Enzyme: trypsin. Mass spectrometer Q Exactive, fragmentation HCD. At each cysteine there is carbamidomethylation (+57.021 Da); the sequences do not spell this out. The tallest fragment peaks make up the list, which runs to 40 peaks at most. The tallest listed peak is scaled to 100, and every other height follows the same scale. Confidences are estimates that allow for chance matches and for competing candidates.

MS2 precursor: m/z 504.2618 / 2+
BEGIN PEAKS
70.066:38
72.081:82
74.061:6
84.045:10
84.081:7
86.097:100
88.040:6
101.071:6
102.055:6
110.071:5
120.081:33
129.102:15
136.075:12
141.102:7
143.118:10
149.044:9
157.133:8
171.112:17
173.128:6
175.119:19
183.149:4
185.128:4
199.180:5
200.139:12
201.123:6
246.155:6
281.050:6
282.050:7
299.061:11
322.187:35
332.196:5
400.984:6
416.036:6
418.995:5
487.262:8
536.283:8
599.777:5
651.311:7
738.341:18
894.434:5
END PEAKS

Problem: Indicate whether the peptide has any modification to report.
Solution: No, none to report.

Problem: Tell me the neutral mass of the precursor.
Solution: 1006.509 Da, i.e. (m/z − 1.00728) × 2.

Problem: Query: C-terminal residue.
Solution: R, arginine.

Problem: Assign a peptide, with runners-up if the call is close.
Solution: LGVSDVDFR (confidence 99%)

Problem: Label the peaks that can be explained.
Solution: y1 175.12; y2 322.19; y4 536.28; y5 651.31; y6 738.34; y8 894.43; b2 171.11; a2 143.12; imm. V 72.08; imm. L/I 86.10; imm. D 88.04; imm. F 120.08

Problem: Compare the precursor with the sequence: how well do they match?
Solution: The deviation from the calculated m/z of 504.2615 is +0.7 ppm.

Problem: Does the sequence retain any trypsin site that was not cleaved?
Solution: Count: 0.